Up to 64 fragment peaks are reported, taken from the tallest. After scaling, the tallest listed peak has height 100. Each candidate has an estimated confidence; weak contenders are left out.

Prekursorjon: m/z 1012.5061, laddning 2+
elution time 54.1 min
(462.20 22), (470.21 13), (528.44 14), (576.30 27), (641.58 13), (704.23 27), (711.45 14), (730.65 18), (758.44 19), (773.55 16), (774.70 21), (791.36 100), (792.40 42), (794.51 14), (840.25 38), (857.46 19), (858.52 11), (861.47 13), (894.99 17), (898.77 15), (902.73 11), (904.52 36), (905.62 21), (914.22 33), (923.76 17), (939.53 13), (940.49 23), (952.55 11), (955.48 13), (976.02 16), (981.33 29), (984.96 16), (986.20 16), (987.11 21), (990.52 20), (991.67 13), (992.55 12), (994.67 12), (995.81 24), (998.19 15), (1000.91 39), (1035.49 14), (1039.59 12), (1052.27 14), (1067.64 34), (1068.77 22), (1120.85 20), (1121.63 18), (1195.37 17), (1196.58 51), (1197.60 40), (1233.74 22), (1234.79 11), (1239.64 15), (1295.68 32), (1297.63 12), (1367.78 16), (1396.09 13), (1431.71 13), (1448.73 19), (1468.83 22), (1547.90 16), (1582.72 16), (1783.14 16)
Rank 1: IQSITDAVEYISQNPM(ox)AK
P(correct): 99%
Other possibilities: n/a
Mods: oxidation on M16; Elemental formula: C87H142N22O31S; Monoisotopic mass: 2022.9932 Da; Error: +2.2 ppm; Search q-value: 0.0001; Order not shown by the fragments: I1-I4, T5-A7, P15-K18
Annotated peaks: y4 = 462.20, y5 = 576.30, y6 = 704.23, b7-H2O = 711.45, y7 = 791.36, y7 iso1 = 792.40, y8 = 904.52, y8 iso1 = 905.62, b9-H2O = 939.53, b9-NH3 = 940.49, y9 = 1067.64, y9 iso1 = 1068.77, y10 = 1196.58, y10 iso1 = 1197.60, b11 = 1233.74, b11 iso1 = 1234.79, y11 = 1295.68, b13-NH3 = 1431.71, b13 = 1448.73, y14 = 1582.72

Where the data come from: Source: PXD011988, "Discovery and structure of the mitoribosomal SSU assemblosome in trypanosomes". Sampled organism(s): Trypanosoma brucei brucei TREU927. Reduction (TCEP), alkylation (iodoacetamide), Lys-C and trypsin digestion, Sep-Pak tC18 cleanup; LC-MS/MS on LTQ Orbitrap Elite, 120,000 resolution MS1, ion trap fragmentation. Sample conditions: strain: TREU927; material: affinity-purified mitoribosomal small subunit assembly intermediate. The protease used was trypsin. The spectra were recorded on LTQ Orbitrap Elite. Expect fragment mass errors of up to 0.5 m/z.